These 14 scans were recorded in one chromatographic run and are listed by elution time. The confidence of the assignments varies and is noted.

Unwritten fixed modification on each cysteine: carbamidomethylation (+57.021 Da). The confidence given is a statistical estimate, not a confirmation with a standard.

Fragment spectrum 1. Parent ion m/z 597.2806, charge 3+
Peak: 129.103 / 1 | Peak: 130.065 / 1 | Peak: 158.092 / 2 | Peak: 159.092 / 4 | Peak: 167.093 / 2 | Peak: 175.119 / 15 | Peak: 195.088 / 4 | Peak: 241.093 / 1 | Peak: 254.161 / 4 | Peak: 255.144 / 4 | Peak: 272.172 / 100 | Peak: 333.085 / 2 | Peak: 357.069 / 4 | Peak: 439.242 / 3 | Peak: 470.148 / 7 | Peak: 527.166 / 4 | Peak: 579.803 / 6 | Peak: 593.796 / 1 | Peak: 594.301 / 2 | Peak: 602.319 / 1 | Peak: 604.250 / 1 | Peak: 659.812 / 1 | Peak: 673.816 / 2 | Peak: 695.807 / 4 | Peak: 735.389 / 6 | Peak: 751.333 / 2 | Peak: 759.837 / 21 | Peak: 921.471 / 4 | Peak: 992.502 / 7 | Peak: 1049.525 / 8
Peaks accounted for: nothing assigned
Best match: unassigned

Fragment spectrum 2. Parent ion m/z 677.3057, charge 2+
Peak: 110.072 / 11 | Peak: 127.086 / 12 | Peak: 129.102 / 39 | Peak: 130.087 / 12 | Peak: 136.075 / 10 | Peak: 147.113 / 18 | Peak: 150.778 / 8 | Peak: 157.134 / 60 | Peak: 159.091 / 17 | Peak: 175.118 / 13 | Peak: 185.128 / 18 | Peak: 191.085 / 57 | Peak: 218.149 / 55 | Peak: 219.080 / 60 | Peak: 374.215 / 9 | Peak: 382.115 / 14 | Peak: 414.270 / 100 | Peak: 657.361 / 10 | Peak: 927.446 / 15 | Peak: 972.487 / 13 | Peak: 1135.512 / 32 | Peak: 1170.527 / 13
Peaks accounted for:
| m/z | ion |
|---|---|
| 175.118 | y1 |
| 1135.512 | y9 |
| 219.080 | b2 |
| 191.085 | a2 |
| 159.091 | imm. W |
Best match: M[+15.9949]AWTRDEMAAR, probability 35% / another sequence or form, probability 65%

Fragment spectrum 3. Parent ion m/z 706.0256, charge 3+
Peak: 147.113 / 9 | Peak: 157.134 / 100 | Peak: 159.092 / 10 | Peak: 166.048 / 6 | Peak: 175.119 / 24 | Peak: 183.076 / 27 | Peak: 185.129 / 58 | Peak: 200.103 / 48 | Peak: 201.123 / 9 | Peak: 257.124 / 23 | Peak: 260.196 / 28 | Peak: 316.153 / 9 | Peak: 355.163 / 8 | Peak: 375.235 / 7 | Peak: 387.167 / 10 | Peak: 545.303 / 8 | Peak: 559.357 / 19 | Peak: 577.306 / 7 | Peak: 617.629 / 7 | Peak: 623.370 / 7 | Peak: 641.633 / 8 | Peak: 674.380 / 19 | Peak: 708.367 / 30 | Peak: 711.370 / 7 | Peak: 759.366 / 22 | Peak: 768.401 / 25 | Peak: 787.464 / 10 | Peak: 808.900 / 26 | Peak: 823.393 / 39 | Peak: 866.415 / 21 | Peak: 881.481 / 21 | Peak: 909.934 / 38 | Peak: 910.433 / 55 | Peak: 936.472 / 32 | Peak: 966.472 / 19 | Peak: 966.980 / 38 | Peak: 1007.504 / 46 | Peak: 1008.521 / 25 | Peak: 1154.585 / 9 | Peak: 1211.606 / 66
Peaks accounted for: nothing assigned
Best match: no peptide assigned
Seems to contain ions of: AQGFALDYAEAVR [z=2] - y1 175.119, b2 200.103, b3 257.124, y5 545.303, y6 708.367, y7 823.393, y8 936.472, y10 1154.585, y11 1211.606

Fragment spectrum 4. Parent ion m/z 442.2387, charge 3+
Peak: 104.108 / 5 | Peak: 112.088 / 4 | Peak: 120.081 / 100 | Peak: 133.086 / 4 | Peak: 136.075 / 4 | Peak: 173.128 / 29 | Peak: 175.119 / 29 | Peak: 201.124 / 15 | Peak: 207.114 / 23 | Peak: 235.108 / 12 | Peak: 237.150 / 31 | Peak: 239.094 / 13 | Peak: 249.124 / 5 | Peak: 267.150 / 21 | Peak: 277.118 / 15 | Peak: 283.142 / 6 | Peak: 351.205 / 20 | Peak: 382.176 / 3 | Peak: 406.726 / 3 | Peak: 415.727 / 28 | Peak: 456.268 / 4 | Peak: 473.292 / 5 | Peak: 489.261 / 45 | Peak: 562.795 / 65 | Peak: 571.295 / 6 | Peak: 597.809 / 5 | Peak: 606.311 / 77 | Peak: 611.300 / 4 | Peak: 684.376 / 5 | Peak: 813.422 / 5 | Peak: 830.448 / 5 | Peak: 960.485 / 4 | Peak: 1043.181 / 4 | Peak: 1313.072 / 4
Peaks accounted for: nothing assigned
Best match: not identified

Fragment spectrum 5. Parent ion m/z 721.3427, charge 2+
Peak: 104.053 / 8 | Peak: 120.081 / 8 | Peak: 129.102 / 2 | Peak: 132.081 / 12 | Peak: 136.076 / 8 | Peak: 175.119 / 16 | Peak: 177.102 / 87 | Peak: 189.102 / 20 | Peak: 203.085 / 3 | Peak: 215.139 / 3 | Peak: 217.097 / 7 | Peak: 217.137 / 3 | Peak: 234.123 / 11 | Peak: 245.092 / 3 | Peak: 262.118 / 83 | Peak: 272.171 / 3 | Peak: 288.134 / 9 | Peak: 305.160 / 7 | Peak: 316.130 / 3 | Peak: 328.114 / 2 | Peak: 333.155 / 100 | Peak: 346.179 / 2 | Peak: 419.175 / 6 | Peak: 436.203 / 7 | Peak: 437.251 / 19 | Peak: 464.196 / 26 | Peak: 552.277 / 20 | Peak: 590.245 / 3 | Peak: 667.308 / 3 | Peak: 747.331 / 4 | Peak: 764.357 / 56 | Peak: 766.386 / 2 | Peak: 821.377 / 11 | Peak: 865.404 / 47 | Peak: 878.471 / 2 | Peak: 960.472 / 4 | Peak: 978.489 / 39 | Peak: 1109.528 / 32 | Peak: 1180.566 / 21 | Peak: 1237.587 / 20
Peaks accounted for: nothing assigned
Best match: not identified

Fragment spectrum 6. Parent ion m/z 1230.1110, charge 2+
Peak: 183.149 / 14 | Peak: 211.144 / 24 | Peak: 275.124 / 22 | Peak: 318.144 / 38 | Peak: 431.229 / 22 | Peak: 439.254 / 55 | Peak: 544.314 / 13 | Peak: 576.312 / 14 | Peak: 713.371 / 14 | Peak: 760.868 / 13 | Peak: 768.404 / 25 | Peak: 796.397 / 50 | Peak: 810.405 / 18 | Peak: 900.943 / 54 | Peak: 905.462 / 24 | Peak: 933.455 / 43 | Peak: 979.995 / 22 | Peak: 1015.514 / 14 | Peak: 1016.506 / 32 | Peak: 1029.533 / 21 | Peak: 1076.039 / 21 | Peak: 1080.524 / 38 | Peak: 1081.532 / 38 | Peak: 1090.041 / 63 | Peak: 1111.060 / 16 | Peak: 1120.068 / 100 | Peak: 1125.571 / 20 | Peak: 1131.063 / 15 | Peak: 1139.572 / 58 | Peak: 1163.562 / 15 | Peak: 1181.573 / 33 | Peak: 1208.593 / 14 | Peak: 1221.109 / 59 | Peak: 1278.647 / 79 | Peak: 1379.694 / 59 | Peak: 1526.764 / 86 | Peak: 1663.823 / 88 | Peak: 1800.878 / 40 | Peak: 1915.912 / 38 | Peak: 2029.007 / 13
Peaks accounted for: nothing assigned
Best match: unidentified

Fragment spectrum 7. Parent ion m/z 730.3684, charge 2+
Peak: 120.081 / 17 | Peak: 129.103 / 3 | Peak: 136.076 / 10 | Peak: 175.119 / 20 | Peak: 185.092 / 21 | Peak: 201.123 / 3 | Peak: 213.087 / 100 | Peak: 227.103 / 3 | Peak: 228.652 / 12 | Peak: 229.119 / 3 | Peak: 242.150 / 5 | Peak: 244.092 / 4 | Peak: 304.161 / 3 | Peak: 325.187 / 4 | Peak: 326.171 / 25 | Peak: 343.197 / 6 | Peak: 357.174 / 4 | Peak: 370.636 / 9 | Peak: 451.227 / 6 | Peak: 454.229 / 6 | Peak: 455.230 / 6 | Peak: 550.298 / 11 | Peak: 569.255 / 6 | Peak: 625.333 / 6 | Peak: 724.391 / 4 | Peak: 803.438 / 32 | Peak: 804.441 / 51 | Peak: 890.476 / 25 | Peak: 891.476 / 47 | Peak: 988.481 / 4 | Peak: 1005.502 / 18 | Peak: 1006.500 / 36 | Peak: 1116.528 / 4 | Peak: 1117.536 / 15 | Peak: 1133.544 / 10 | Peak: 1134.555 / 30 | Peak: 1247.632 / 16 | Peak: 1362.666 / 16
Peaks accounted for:
| m/z | ion |
|---|---|
| 1134.555 | y9 |
| 1247.632 | y10 |
| 213.087 | b2 |
| 326.171 | b3 |
| 129.103 | y1-H2O |
| 1117.536 | y9-NH3 |
| 185.092 | a2 |
| 120.081 | imm. F |
Best match: [-17.0265]-QTIPSFDRRNDK, probability 25% / another sequence or form, probability 75%

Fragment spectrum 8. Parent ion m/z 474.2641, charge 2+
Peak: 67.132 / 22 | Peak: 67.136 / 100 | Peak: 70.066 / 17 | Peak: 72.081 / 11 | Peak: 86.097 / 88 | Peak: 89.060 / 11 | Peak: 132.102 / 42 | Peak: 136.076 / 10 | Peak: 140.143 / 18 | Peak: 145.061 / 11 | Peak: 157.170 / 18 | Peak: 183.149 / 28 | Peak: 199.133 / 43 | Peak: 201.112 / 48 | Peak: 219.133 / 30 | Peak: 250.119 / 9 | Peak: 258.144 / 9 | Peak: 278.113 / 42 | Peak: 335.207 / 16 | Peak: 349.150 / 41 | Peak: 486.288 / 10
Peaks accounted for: nothing assigned
Best match: no peptide assigned

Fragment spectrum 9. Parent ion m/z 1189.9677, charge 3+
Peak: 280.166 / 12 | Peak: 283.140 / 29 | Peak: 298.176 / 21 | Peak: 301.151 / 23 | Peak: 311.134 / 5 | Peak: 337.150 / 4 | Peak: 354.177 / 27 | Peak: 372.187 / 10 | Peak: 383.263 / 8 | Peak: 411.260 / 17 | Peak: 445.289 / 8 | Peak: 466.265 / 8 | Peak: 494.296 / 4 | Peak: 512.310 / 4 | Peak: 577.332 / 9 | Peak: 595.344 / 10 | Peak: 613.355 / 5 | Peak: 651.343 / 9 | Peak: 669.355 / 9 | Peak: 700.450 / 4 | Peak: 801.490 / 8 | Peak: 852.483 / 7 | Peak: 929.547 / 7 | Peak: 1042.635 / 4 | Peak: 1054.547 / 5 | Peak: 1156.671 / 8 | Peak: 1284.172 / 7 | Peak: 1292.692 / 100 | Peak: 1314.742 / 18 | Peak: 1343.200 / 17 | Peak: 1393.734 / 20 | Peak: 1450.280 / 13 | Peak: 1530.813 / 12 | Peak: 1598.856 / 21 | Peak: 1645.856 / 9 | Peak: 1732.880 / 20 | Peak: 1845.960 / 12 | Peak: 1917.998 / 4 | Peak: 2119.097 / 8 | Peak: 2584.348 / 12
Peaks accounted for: nothing assigned
Best match: unassigned

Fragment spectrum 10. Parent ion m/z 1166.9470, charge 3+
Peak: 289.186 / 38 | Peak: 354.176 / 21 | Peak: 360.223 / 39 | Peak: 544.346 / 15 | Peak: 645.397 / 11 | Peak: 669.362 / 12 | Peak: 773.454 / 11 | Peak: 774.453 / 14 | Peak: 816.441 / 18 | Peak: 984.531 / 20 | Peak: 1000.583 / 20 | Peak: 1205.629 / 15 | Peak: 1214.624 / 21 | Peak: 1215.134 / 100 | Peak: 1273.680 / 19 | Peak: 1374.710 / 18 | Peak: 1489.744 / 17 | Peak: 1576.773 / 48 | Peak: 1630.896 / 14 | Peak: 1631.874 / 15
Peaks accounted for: nothing assigned
Best match: unidentified

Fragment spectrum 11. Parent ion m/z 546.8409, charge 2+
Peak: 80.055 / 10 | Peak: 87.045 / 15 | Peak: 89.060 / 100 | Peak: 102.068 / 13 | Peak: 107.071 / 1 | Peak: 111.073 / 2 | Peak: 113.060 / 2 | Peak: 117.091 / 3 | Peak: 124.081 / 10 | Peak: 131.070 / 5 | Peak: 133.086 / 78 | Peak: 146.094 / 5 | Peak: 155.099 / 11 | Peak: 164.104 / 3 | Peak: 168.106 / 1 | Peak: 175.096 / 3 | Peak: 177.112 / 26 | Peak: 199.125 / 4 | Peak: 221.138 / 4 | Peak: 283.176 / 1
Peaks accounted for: nothing assigned
Best match: unassigned

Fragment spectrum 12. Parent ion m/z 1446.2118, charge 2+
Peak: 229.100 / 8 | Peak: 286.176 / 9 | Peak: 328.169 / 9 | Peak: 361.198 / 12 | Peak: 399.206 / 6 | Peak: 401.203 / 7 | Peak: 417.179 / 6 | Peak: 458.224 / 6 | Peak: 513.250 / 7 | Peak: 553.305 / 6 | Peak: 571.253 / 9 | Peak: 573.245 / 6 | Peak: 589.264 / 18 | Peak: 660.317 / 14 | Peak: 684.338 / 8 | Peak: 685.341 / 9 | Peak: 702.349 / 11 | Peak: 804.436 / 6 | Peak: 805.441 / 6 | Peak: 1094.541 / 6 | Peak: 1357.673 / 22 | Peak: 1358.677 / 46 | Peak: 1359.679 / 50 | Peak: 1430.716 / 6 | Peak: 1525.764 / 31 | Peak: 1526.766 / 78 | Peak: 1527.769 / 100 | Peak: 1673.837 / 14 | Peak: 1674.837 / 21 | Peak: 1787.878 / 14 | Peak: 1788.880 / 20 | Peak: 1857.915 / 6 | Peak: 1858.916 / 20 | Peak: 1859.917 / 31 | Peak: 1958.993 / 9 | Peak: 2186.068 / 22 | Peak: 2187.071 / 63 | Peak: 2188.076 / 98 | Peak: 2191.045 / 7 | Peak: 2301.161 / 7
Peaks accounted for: nothing assigned
Best match: no peptide assigned

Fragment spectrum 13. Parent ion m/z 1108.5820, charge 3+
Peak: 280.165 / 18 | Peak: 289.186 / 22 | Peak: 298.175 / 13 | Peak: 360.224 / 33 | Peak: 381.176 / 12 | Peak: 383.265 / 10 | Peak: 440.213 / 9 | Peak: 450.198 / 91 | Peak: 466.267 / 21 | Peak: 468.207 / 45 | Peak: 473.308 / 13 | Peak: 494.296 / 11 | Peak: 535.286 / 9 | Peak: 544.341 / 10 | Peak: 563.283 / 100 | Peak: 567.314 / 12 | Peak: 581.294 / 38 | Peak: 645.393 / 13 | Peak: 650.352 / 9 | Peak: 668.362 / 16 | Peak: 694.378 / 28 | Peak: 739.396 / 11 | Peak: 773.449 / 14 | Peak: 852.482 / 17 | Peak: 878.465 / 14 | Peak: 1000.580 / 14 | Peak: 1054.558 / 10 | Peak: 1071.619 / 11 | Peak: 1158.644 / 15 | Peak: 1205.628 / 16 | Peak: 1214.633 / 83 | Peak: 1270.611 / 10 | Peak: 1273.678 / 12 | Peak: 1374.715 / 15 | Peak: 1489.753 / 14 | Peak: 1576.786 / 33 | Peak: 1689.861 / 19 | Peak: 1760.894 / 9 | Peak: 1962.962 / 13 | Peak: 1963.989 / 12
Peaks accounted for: nothing assigned
Best match: no reliable match

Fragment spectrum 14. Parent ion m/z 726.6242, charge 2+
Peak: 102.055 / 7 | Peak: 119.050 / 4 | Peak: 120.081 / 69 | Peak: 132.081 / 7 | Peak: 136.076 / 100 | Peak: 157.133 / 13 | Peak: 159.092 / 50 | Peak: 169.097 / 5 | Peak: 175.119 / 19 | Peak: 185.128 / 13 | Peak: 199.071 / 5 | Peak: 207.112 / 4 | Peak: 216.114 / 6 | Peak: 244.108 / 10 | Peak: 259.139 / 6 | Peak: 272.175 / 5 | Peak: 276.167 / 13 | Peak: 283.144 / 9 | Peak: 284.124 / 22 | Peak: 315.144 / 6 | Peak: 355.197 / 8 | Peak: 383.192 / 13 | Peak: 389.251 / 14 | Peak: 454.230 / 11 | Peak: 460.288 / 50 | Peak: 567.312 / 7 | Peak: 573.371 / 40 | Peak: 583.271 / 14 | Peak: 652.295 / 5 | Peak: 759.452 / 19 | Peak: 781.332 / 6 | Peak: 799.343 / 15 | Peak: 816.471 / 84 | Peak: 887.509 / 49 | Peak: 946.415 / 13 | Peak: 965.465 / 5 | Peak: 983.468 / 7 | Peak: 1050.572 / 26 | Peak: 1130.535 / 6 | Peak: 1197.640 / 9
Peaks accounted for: nothing assigned
Best match: unknown

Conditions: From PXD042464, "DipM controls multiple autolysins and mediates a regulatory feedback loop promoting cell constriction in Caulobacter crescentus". Organism of origin: Caulobacter vibrioides. The sample: strain: NA1000 derivative; material: cells; extract: anti-FLAG co-immunoprecipitation after formaldehyde crosslinking. Proteolysis: trypsin. Acquisition: HCD on Q Exactive Plus.